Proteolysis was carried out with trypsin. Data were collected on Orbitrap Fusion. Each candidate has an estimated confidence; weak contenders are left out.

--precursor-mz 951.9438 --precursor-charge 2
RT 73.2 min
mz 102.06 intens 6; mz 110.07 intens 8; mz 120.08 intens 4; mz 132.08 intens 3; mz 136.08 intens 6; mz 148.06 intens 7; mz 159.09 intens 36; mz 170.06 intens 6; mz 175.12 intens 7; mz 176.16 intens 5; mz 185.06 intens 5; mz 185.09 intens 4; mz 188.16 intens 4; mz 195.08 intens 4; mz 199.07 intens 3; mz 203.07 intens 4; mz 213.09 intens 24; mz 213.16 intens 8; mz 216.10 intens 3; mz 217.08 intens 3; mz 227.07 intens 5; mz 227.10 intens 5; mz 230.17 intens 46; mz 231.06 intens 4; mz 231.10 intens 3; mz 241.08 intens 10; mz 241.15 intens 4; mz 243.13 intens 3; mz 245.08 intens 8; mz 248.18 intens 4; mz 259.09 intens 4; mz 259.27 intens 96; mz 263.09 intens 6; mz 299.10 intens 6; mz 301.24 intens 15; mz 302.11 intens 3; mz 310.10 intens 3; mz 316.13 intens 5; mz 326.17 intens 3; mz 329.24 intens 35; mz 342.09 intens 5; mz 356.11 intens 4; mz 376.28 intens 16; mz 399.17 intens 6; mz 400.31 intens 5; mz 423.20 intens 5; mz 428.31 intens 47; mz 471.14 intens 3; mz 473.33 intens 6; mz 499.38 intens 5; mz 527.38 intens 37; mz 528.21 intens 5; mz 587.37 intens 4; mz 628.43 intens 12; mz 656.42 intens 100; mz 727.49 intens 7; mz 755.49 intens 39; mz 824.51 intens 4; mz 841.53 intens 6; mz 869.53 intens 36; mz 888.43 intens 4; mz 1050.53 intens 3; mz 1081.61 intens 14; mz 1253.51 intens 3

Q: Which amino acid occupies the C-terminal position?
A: Glutamate (E).

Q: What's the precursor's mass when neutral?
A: 1901.873 Da [(m/z − 1.00728) × 2].

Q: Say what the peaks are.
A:
| m/z | ion |
|---|---|
| 102.06 | immonium E |
| 148.06 | y1 |
| 159.09 | immonium W |
| 185.09 | internal PD-CO |
| 203.07 | internal DD-CO |
| 213.09 | internal PD |
| 230.17 | cleaved tag |
| 231.06 | internal DD |
| 231.10 | internal EE-CO |
| 241.08 | internal EE-H2O |
| 245.08 | y2-H2O |
| 259.09 | internal EE |
| 263.09 | y2 |
| 301.24 | a1 |
| 302.11 | internal DW |
| 316.13 | internal WE |
| 329.24 | b1 |
| 399.17 | internal PDW |
| 400.31 | a2 |
| 428.31 | b2 |
| 499.38 | a3 |
| 527.38 | b3 |
| 528.21 | internal PDWE |
| 628.43 | a4 |
| 656.42 | b4 |
| 727.49 | a5 |
| 755.49 | b5 |
| 841.53 | a6 |
| 869.53 | b6 |
| 1081.61 | b8 |

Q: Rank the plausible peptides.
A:
- [TMT6plex]-VVVEVNPDWEEDDE, 99%